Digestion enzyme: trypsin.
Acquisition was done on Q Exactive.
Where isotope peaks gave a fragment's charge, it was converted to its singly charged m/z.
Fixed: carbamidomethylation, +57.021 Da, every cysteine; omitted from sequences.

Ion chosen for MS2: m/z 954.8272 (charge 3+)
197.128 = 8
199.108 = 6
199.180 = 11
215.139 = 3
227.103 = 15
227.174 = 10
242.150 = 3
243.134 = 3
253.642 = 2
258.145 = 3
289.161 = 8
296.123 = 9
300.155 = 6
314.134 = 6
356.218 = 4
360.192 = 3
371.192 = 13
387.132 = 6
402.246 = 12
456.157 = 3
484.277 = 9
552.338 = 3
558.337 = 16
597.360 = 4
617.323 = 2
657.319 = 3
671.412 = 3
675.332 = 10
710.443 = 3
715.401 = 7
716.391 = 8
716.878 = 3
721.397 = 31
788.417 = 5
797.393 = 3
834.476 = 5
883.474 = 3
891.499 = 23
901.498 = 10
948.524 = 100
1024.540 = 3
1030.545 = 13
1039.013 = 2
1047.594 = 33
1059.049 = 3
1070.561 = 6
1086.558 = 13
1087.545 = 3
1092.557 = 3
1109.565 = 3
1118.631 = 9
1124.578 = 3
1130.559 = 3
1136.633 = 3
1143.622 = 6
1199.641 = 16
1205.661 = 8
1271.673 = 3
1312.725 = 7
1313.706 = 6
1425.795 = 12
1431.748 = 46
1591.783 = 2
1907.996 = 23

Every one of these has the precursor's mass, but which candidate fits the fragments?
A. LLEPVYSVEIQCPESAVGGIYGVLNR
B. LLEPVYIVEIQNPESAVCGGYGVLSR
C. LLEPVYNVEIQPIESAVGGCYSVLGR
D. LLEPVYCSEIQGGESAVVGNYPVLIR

A: LLEPVYSVEIQCPESAVGGIYGVLNR. How many b and y ions match? 21 for A, 4 for B, 4 for C and 4 for D.

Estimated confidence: secure, 99%
Identified fragments: 197.128 int(PV); 199.108 int(EP-CO); 199.180 a2+; 215.139 int(LE-CO); 227.103 int(EP); 227.174 b2+; 242.150 int(IQ); 243.134 int(LE); 258.145 int(SAV); 289.161 y2+; 296.123 int(PES-H2O); 314.134 int(PES); 356.218 b3+; 360.192 int(PVY); 371.192 int(EIQ); 387.132 int(CPE); 402.246 y3+; 552.338 b5+; 558.337 y5+; 675.332 int(PVYSVE); 715.401 b6+; 716.391 y14++; 721.397 y6+; 834.476 y7+; 891.499 y8+; 901.498 b8+; 948.524 y9+; 1030.545 b9+; 1047.594 y10+; 1118.631 y11+; 1143.622 b10+; 1205.661 y12+; 1271.673 b11+; 1431.748 y14+; 1591.783 y15+